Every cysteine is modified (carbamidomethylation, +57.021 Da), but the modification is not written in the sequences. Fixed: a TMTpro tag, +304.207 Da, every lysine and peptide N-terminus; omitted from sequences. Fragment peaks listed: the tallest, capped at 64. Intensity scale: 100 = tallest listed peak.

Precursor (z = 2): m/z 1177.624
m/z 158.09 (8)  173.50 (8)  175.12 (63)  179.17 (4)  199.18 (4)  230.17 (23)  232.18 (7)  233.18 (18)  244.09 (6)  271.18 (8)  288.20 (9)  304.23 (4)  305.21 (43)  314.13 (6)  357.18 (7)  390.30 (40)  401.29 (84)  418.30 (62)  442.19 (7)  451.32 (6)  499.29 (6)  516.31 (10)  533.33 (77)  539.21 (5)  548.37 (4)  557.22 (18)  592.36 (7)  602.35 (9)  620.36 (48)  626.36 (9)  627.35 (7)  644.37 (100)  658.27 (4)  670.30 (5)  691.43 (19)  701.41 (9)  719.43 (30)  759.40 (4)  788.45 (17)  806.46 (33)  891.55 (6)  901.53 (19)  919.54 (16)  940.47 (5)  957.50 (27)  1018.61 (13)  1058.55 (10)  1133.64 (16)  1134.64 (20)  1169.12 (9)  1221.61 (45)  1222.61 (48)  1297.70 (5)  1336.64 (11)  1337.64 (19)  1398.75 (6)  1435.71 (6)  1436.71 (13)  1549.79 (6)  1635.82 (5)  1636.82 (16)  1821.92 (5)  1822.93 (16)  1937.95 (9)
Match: IDSVSLVDYTPTDQDLLR
Match confidence: 99%
Mods: only the fixed ones
Molecular formula: C97[13C]7H169N23[15N]2O36
Calculated mass: 2353.2338 Da
Bonds covered: 16 of 17
From protein: Guanine nucleotide-binding protein G(olf) subunit alpha (Gnal, P38406)
Position in protein: 169-186
Species: Rattus norvegicus
Neutral mass: 2353.233 Da
Residues whose order the peaks leave open: P11-T12
Peak annotations: 158.09 y1-NH3, 175.12 y1, 244.09 int DQ, 271.18 y2-NH3, 288.20 y2, 305.21 tag ion, 314.13 int PTD, 357.18 int QDL, 390.30 a1, 401.29 y3, 418.30 b1, 442.19 int PTDQ, 499.29 y4-NH3, 516.31 y4, 533.33 b2, 557.22 int PTDQD, 592.36 a3, 602.35 b3-H2O, 620.36 b3, 626.36 y5-H2O, 627.35 y5-NH3, 644.37 y5, 670.30 int PTDQDL, 691.43 a4, 701.41 b4-H2O, 719.43 b4, 759.40 y6, 788.45 b5-H2O, 806.46 b5, 891.55 a6, 901.53 b6-H2O, 919.54 b6, 940.47 y8-NH3, 957.50 y8, 1018.61 b7, 1058.55 y9, 1133.64 b8, 1134.64 b8 13C, 1169.12 parent-NH3(2+), 1221.61 y10, 1222.61 y10 13C, 1336.64 y11, 1435.71 y12, 1635.82 y14, 1821.92 y16

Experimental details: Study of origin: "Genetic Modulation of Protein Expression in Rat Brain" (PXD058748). This sample is of Rattus norvegicus origin. Sample conditions: material: whole brain. Digest: trypsin. These are HCD spectra acquired on Orbitrap Fusion.